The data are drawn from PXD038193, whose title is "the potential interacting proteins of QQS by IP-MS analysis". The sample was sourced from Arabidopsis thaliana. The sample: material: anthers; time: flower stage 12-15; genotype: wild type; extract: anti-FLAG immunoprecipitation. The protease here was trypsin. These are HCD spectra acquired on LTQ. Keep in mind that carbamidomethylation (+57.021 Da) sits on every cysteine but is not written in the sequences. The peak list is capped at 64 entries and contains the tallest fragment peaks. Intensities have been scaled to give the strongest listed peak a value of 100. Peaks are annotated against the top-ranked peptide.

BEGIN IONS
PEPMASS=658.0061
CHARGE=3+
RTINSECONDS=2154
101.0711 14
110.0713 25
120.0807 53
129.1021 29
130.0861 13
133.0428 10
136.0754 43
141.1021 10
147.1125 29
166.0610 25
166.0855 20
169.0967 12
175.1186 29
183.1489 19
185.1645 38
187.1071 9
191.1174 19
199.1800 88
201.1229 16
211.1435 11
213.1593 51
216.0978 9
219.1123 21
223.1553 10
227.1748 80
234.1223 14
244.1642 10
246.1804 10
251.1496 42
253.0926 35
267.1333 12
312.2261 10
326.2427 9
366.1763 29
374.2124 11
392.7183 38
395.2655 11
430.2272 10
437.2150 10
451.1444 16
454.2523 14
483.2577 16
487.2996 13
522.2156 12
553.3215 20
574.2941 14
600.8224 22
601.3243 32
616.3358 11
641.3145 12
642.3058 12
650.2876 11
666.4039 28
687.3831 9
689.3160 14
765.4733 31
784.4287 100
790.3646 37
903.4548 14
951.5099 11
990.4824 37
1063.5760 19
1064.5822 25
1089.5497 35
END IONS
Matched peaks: 175.1186 [y1], 374.2124 [y3], 487.2996 [y4], 616.3358 [y5], 687.3831 [y6], 784.4287 [y7], 392.7183 [y7²⁺], 213.1593 [b2], 312.2261 [b3], 395.2655 [b4-H2O], 185.1645 [a2], 216.0978 [int(GTG)], 101.0711 [immonium Q], 133.0428 [immonium C(cam)]
Proposed peptide: VLVTGTGPM(+15.99)GCVPAELAQR (prob. 0.90)
PTMs: oxidation on M9; Calculated monoisotopic mass: 1970.9918 Da; Error: +2.4 ppm; Matched intensity: 24%; Cleavages seen: 8 of 18; Precursor neutral mass: 1970.996 Da